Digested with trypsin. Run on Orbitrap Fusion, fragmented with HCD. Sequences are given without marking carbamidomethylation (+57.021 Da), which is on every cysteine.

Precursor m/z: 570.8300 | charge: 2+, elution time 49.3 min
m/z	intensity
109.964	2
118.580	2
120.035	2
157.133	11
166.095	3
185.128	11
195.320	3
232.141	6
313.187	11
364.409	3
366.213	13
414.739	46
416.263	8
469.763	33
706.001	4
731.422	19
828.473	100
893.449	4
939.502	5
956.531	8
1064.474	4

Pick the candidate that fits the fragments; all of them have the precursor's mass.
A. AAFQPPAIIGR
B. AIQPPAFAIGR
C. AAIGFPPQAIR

Choice B, AIQPPAFAIGR. Matches (b and y ions) = 1 for A, 9 for B and 3 for C.

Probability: 0.99
Identified fragments: 828.473 -> y(8); 414.739 -> y(8)++; 731.422 -> y(7); 366.213 -> y(7)++; 157.133 -> a(2); 185.128 -> b(2); 313.187 -> b(3); 416.263 -> y(4); 956.531 -> y(9); 232.141 -> y(2); 939.502 -> y(9)-NH3